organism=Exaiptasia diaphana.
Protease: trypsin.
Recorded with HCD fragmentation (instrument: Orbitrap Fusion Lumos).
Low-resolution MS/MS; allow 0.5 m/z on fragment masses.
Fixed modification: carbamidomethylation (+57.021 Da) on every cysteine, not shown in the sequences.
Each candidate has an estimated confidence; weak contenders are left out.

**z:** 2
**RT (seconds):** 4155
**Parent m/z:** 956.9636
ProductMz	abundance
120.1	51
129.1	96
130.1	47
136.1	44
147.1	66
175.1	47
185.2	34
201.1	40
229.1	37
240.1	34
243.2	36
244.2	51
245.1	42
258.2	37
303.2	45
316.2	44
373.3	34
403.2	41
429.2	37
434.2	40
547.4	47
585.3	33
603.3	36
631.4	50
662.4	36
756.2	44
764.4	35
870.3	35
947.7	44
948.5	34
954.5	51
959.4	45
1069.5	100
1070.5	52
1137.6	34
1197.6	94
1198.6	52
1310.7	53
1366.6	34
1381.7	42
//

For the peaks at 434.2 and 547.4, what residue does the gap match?
Gap 113.2: leucine or isoleucine (L/I), residue mass 113.1.

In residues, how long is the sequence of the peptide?
It has 17 residues.

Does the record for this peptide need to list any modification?
No modification to report.

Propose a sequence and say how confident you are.
SSIDEALKDYEDLMGVK, confident

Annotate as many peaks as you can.
* 129.1 = y1-H2O
* 136.1 = imm. Y
* 147.1 = y1 or a2
* 175.1 = b2
* 303.2 = y3
* 403.2 = b4
* 434.2 = y4
* 547.4 = y5
* 585.3 = b6-H2O
* 603.3 = b6
* 662.4 = y6
* 756.2 = y13^2+
* 947.7 = precursor-H2O^2+
* 954.5 = y8
* 959.4 = b9
* 1069.5 = y9
* 1070.5 = y9 M+1
* 1197.6 = y10
* 1198.6 = y10 M+1
* 1310.7 = y11
* 1366.6 = b12
* 1381.7 = y12